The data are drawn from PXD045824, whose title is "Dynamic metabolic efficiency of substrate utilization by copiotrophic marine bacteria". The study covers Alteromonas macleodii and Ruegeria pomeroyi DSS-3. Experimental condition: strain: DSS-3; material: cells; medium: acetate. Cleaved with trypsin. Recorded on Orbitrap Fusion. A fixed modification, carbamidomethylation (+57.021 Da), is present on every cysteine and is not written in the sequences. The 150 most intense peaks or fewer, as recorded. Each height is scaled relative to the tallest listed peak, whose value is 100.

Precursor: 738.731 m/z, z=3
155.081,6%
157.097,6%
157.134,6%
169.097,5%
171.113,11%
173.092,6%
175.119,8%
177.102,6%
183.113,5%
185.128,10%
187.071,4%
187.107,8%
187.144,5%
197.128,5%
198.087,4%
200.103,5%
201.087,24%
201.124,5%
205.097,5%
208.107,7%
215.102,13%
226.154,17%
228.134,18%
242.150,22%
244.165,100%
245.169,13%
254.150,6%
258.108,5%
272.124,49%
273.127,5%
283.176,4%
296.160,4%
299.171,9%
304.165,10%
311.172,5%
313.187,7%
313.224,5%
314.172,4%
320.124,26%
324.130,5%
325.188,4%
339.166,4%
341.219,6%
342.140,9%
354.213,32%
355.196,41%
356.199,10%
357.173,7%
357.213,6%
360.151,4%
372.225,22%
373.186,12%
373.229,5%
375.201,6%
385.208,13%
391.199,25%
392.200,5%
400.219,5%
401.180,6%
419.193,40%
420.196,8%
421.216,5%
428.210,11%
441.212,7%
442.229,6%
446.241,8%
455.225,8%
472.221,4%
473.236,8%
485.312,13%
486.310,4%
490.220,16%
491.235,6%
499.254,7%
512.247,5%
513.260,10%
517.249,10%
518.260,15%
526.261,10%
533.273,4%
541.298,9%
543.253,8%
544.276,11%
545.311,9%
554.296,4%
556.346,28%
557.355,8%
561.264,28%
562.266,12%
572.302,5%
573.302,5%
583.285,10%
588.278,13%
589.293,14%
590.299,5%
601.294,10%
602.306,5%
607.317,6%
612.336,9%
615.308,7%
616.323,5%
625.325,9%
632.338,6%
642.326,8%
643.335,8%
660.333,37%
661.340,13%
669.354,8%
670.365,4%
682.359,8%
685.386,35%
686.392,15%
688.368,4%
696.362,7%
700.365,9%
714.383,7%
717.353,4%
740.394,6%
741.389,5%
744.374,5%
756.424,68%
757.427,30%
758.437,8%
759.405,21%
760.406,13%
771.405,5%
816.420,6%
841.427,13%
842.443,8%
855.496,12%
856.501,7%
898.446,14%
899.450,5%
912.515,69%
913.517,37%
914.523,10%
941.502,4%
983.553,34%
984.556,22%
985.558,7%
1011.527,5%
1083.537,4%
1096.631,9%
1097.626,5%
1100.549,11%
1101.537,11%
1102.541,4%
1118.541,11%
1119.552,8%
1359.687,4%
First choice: VDGFVAAVGSGGTLAGVAEALQPK - almost certain, 99%
Molecular formula: C98H160N26O32 | Theoretical neutral mass: 2213.1692 Da | Backbone bonds with an ion: 18 of 23 | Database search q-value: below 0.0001 | Protein: Pyridoxal-phosphate dependent enzyme (SPO1921, Q5LS49) | Residues: 177-200 | Observed mass: 2213.171 Da | Stretches of unproven order: V1-D2, S10-T13, P23-K24
Fragment matches:
- int VG, 157.097
- int LA-CO, 157.134
- int VA, 171.113
- int AE-CO, 173.092
- int GF-CO, 177.102
- int LA, 185.128
- a2, 187.107
- int AE, 201.087
- int GF, 205.097
- b2, 215.102
- y2-H2O, 226.154
- int AVG, 228.134
- int LQ, 242.150
- y2, 244.165
- y2 isotope, 245.169
- b3, 272.124
- b3 isotope, 273.127
- int EAL-H2O, 296.160
- int AAVG, 299.171
- int GFV, 304.165
- int ALQ, 313.187
- int EAL, 314.172
- int DGF, 320.124
- int VAAV, 341.219
- y3-H2O, 354.213
- y3-NH3, 355.196
- y3-NH3 isotope, 356.199
- int GVAE, 357.173
- y3, 372.225
- y3 isotope, 373.229
- int GFVA, 375.201
- int AEAL, 385.208
- a4, 391.199
- a4 isotope, 392.200
- b4-H2O, 401.180
- b4, 419.193
- b4 isotope, 420.196
- int EALQ, 442.229
- y4, 485.312
- b5, 518.260
- y5, 556.346
- y5 isotope, 557.355
- b6, 589.293
- b6 isotope, 590.299
- a7, 632.338
- b7-H2O, 642.326
- b7, 660.333
- b7 isotope, 661.340
- y6, 685.386
- y6 isotope, 686.392
- y7, 756.424
- y7 isotope, 757.427
- y7 2nd isotope, 758.437
- b8, 759.405
- b8 isotope, 760.406
- b9, 816.420
- y8, 855.496
- y8 isotope, 856.501
- y9, 912.515
- y9 isotope, 913.517
- y9 2nd isotope, 914.523
- y10, 983.553
- y10 isotope, 984.556
- y10 2nd isotope, 985.558
- y11, 1096.631
- y11 isotope, 1097.626
- b13-H2O, 1100.549
- b13, 1118.541
- b13 isotope, 1119.552
- b16, 1359.687